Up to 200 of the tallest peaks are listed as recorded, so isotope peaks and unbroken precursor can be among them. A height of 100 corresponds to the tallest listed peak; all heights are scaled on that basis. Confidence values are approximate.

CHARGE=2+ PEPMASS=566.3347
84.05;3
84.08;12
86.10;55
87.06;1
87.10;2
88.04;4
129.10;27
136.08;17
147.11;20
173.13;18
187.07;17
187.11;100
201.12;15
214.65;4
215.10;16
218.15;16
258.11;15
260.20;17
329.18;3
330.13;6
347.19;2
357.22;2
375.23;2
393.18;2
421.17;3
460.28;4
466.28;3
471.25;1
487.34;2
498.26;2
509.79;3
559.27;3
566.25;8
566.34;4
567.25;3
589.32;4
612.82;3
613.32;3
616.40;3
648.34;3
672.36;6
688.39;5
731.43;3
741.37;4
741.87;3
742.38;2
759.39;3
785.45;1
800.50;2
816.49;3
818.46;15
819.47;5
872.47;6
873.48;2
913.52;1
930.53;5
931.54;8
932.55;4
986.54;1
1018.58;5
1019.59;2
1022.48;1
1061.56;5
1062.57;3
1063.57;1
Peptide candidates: {"LSISDLKDIK": "very high"}
Formula: C50H90N12O17 | Calculated mass: 1130.6547 Da | Backbone bonds with an ion: 8 of 9 | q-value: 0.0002 | Taxon: Plasmodium falciparum | Order taken from the database: L6-K7
Fragment assignments: 86.10 [imm(L/I)]; 129.10 [y(1)-H2O]; 147.11 [y(1)]; 173.13 [a(2)]; 260.20 [y(2)]; 818.46 [y(7)]; 201.12 [b(2)]; 84.08 [imm(K-NH3)]; 931.54 [y(8)]; 872.47 [b(8)]; 819.47 [y(7) isotope]; 1018.58 [y(9)]; 88.04 [imm(D)]; 566.34 [precursor²⁺]; 932.55 [y(8) isotope]; 616.40 [y(5)]; 509.79 [y(9)²⁺]; 466.28 [y(8)²⁺]; 731.43 [y(6)]; 1019.59 [y(9) isotope]; 873.48 [b(8) isotope]; 87.10 [imm(L/I) isotope]; 357.22 [y(3)-H2O]; 498.26 [b(5)-H2O]; 375.23 [y(3)]
Likely also present: DVDAAYMNKVELEAK, 3+, precursor 565.95. Ions: 215.10 [b(2)]; 218.15 [y(2)]; 330.13 [b(3)]; 347.19 [y(3)]; 460.28 [y(4)]; 589.32 [y(5)]; 688.39 [y(6)]; 930.53 [y(8)]; 1061.56 [y(9)]

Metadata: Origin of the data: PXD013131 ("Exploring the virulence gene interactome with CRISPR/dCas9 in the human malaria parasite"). Sample: Plasmodium falciparum 3D7. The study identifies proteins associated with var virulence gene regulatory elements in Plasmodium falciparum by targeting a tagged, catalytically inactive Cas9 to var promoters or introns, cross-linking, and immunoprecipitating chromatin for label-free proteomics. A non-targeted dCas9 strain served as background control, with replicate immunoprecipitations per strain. Sample conditions: strain: 3D7. enzyme=trypsin. The measurements used Q Exactive HF-X as the mass spectrometer and HCD for fragmentation.